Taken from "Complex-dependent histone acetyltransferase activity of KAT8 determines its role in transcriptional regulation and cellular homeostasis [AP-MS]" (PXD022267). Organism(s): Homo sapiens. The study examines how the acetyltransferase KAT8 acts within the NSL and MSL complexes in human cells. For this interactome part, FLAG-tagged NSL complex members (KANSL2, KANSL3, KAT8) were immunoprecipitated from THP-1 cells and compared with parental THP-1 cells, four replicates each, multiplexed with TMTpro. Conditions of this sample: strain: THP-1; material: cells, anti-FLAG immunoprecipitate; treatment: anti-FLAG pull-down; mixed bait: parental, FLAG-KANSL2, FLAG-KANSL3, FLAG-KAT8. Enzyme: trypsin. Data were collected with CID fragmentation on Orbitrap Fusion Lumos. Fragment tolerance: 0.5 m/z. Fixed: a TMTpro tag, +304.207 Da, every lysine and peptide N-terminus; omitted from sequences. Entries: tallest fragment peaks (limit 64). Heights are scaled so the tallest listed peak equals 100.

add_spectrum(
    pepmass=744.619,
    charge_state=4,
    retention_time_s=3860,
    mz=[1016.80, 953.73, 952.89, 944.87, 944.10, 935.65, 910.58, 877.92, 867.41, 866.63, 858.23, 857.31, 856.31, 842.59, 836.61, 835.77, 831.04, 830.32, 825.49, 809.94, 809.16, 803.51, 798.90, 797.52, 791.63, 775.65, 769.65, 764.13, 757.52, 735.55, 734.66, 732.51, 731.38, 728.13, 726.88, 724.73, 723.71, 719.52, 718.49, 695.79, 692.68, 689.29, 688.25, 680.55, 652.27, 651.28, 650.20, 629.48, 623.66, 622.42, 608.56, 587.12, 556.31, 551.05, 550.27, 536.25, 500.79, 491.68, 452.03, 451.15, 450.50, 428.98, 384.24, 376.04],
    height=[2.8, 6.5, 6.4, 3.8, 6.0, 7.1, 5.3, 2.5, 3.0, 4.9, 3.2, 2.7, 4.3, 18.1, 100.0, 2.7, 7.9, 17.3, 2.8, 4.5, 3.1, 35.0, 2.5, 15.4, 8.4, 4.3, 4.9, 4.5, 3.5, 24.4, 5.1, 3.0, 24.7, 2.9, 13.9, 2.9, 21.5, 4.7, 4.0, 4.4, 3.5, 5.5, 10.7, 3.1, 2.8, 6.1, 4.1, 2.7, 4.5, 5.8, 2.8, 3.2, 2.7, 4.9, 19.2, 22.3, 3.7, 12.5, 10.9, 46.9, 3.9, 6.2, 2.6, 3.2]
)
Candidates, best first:
1) APNTPASGAN(+0.98)GDGSM(+15.99)SQTQSGSTVK [0.85]
Theoretical neutral mass: 2974.4435 Da
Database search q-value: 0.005
Protein: Protease 1 (P15636)
Protein positions: 287-311
Stretches of unproven order: P2-N3, P5-A6, S7-A9, N10-S22
Fragment matches: [(451.15, "y1 +K"), (550.27, "y2 +V"), (651.28, "y3 +T"), (376.04, "b1 +A"), (587.12, "b3 +PN"), (688.25, "b4 +T"), (856.31, "b6 +PA"), (536.25, "b9²⁺ +SGA"), (452.03, "y1 iso1"), (652.27, "y3 iso1"), (689.29, "b4 iso1"), (857.31, "b6 iso1")]